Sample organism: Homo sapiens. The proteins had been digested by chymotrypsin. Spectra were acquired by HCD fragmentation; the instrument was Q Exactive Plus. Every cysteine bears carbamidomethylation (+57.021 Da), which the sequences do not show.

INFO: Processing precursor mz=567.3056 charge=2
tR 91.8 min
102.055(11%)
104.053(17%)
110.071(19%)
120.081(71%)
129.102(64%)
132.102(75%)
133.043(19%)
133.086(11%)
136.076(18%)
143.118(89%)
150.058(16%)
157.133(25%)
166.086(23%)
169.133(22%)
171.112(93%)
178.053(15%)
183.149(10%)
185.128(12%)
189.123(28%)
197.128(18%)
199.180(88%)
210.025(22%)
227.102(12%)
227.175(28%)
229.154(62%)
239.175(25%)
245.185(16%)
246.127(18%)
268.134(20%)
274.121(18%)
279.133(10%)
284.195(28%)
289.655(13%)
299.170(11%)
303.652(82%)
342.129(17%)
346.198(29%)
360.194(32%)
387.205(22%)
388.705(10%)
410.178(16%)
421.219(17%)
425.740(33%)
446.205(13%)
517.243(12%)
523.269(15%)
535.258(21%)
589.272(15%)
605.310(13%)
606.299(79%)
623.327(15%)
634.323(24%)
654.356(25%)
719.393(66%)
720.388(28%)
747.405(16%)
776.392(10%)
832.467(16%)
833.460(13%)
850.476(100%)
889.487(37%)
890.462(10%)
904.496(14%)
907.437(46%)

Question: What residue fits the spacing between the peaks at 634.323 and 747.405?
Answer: The residue mass of leucine or isoleucine (L/I) is 113.084, which matches the gap of 113.082.

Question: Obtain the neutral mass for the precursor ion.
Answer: Mass (neutral) 1132.597 Da, computed as (m/z − 1.00728) × 2.

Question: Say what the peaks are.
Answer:
- 132.102: y1 +L
- 189.123: y2 +G
- 634.323: y6
- 747.405: y7 +I
- 907.437: y8 +C
- 227.175: b2 +IL
- 387.205: b3 +C
- 171.112: y2-18
- 199.180: a2
- 104.053: M immonium
- 133.043: C(cam) immonium

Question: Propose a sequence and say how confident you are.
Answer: ILCIKDMAGL
ID confidence: 0.99
Competing matches: none close

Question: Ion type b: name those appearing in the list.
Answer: b2 and b3.